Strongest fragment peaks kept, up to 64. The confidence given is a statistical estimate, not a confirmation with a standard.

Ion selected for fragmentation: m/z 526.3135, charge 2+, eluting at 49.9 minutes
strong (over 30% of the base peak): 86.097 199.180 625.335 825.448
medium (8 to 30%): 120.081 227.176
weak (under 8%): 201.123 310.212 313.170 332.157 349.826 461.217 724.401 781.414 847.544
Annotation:
y5: 625.335
y5++: 313.170
y6 +V: 724.401
y7 +T: 825.448
b2 +LI: 227.176
b3-H2O: 310.212
a2: 199.180
TV internal: 201.123
PFS internal: 332.157
immonium L/I: 86.097
immonium F: 120.081
Putative peptide: LITVPFSFK
Chance of being right: 90%
Formula: C53H82N10O12
Precursor mass error: +1.0 ppm
Intensity explained: 93%
From protein: Cobaltochelatase subunit CobN (cobN, A0A9R0P3W8)
Protein positions: 280-288
Residues the ladder does not order: P5-K9

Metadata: Organism: Amycolatopsis mediterranei S699. Recorded for this sample: material: cells. Digestion enzyme: trypsin. MS/MS acquired on Q Exactive.